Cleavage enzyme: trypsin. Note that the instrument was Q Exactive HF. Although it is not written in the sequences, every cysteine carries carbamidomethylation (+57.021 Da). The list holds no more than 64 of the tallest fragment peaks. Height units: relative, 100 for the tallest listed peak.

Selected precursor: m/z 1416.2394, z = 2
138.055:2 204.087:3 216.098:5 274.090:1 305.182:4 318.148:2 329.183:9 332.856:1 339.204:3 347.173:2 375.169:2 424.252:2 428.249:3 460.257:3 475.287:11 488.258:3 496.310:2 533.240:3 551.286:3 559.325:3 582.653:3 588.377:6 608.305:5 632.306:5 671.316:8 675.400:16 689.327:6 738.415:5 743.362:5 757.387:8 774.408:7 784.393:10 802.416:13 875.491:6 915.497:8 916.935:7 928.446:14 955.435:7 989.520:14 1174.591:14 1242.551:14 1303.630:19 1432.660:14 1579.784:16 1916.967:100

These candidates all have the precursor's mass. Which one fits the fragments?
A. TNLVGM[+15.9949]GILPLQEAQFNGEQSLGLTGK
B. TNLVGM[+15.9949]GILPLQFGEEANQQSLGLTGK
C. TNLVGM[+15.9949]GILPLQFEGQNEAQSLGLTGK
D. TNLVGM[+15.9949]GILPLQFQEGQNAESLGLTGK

D; TNLVGM[+15.9949]GILPLQFQEGQNAESLGLTGK.

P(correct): 0.99
Peak assignments:
b2	216.10
y3	305.18
int(M[+15.9949]GI)	318.15
b3	329.18
int(PLQ)	339.20
int(GM[+15.9949]GI)	375.17
b4	428.25
y5	475.29
y6	588.38
b6	632.31
b7-H2O	671.32
y7	675.40
b7	689.33
b8-CH4SO	738.42
b8-H2O	784.39
b8	802.42
y9	875.49
b9	915.50
y10	989.52
y12	1174.59
y13	1303.63
y18	1916.97